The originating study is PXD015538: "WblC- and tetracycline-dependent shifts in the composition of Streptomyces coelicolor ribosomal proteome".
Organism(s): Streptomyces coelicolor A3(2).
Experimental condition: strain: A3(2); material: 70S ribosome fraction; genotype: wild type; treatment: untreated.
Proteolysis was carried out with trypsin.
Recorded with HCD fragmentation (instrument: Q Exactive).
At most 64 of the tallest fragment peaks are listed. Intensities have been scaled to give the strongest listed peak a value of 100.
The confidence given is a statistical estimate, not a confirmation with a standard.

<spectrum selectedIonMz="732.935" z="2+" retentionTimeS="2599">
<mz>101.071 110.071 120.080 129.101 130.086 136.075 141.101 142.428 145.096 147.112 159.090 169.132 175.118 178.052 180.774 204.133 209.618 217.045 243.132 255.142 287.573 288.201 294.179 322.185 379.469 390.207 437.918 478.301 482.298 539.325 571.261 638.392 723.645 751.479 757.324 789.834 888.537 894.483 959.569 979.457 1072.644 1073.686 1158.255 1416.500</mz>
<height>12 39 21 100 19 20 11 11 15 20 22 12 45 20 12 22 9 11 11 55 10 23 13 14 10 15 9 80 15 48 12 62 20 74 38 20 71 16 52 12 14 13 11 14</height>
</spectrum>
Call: KTYLAHIVGPIPR
Reliability: 99%
Mods: none; Formula: C69H113N19O16; Theoretical neutral mass: 1463.8613 Da; Intensity explained: 44%; Backbone bonds with an ion: 8 of 12; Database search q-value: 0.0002; Observed mass: 1463.855 Da
Assignments: y7 (751.479), y8 (888.537), y6 (638.392), y2-17 (255.142), y9 (959.569), y5 (539.325), y1 (175.118), Imm-H (110.071), Imm-Y (136.075), y4 (482.298), int(LAH) (322.185), y10 (1072.644)